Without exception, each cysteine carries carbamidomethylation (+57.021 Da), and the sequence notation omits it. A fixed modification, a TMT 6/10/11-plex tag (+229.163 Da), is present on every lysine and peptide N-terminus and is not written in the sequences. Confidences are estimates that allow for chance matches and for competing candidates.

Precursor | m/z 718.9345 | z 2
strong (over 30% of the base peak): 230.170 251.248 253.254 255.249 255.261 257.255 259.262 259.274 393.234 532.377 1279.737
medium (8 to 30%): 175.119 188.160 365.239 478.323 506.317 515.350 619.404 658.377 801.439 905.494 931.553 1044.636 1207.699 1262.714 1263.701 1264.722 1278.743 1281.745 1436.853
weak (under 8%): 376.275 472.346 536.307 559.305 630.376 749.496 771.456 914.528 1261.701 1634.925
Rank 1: YILNGDKR
Confidence: 99%
PTMs: only the fixed ones
Matched intensity: 32%
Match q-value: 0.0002
Neutral mass: 1435.854 Da
Order taken from the database: N4-D6
Peak labels: {"y1": 175.119, "whole tag": 230.170, "a1": 365.239, "b1": 393.234, "a2": 478.323, "b2": 506.317, "y2-NH3": 515.350, "y2": 532.377, "b3": 619.404, "y3-NH3": 630.376, "y5-NH3": 801.439, "b6": 905.494, "y6-NH3": 914.528, "y6": 931.553, "y7": 1044.636, "prec": 1436.853}

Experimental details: Sample species: Mytilus galloprovincialis. The study tests how two cryoprotectants, dimethyl sulfoxide and ethylene glycol, affect Mediterranean mussel oocytes, either alone with flash freezing or followed by monitored slow freezing, against seawater controls. Oocytes from four females were split into five treatments. The 20 samples were TMT-labelled and pooled, so each run holds a mix of conditions. Recorded for this sample: material: oocytes; multiplexed conditions: seawater control, DMSO 1.5 M, ethylene glycol 1.5 M, each cryoprotectant with flash freezing or monitored slow freezing; fraction: 6. Protein cleavage by trypsin. Data acquired on LTQ Orbitrap Elite.